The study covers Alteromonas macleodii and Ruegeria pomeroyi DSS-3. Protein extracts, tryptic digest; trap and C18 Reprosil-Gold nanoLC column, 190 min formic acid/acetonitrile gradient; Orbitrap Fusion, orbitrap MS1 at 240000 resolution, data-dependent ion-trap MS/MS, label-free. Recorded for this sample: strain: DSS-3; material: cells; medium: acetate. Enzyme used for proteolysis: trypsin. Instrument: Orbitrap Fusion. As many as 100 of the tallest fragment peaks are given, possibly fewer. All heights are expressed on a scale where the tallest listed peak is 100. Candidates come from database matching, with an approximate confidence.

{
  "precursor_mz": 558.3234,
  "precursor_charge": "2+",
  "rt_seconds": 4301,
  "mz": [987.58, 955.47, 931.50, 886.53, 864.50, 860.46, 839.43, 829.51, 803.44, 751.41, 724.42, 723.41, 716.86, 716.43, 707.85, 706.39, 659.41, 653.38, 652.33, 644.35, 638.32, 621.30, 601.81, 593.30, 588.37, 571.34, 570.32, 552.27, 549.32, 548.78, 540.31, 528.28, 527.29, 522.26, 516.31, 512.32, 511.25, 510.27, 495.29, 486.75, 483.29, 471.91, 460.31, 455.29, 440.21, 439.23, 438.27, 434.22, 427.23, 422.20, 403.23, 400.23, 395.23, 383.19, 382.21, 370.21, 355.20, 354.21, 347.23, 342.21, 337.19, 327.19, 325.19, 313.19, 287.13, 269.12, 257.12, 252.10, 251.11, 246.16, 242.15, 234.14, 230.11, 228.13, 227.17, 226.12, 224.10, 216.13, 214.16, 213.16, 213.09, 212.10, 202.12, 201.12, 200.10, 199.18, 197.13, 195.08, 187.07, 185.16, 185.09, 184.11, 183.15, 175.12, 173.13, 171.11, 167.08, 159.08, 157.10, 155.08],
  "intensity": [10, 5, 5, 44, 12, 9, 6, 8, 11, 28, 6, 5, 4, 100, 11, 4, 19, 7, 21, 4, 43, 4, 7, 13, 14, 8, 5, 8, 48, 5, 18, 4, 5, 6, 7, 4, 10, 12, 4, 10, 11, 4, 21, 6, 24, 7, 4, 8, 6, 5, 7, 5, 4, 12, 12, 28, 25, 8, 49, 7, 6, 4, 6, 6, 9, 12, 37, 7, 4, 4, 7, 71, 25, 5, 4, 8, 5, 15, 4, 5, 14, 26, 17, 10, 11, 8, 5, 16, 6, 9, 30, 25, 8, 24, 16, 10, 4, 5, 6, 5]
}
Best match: QTGLGAQILSK
Match probability: 99%
Modified residues: none
Precursor mass error: -2.1 ppm
Intensity explained: 63%
Protein match: 3,4-dihydroxy-2-butanone 4-phosphate synthase (ribB, Q5LSK6)
Protein's organism: Ruegeria pomeroyi
Measured neutral mass: 1114.632 Da
Stretches of unproven order: S10-K11
Peaks accounted for: 159.08 is internal-TG, 171.11 is internal-GL, 173.13 is internal-LS-CO, 199.18 is internal-IL-CO, 200.10 is internal-AQ, 201.12 is internal-LS, 202.12 is a2+, 212.10 is b2-H2O+, 213.09 is b2-NH3+, 214.16 is internal-QI-CO, 216.13 is y2-H2O+, 227.17 is internal-IL, 228.13 is internal-GLG, 230.11 is b2+, 234.14 is y2+, 242.15 is internal-QI, 257.12 is internal-GAQ, 269.12 is b3-H2O+, 287.13 is b3+, 313.19 is internal-AQI, 347.23 is y3+, 370.21 is internal-LGAQ, 382.21 is b4-H2O+, 383.19 is b4-NH3+, 439.23 is b5-H2O+, 440.21 is b5-NH3+, 460.31 is y4+, 510.27 is b6-H2O+, 511.25 is b6-NH3+, 528.28 is b6+, 549.32 is prec-H2O++, 571.34 is y5-NH3+, 588.37 is y5+, 638.32 is b7-H2O+, 659.41 is y6+, 716.43 is y7+, 751.41 is b8-H2O+, 829.51 is y8+, 864.50 is b9-H2O+, 886.53 is y9+, 987.58 is y10+